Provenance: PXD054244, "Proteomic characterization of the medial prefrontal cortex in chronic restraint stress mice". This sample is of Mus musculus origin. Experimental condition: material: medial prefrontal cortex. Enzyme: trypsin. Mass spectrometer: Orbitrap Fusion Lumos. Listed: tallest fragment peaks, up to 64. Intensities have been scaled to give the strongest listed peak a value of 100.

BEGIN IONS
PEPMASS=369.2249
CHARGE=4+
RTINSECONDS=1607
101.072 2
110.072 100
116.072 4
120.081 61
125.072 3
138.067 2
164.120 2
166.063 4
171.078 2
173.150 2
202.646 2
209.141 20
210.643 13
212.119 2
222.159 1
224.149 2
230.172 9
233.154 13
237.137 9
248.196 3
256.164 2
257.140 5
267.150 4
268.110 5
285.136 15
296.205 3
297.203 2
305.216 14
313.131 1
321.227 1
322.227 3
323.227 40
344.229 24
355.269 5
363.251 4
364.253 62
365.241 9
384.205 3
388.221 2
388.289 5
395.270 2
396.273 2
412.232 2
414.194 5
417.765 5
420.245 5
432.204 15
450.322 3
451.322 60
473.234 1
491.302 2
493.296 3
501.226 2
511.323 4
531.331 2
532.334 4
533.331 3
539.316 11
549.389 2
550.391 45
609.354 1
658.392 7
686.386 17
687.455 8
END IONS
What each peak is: y1 +K[+304.2071] = 451.322, y2 +V = 550.391, y3 +H = 687.455, y3(2+) = 344.229, y4(2+) +F = 417.765, y5(2+) +F = 491.302, b2 +[+304.2071]-TS = 493.296, internal-HV-CO = 209.141, internal-HV = 237.137, internal-FH-CO = 257.140, internal-FH = 285.136, internal-FHV = 384.205, internal-FFH = 432.204, immonium H = 110.072, immonium F = 120.081, whole tag = 305.216
Proposed peptides:
#1 [+304.2071]-TSFFHVK[+304.2071] (98%)
Molecular formula: C58[13C]14H110N12[15N]4O16; Precursor mass error: +4.6 ppm; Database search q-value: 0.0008; Protein's organism: Mus musculus; Order not fixed by the main ion series: T1-S2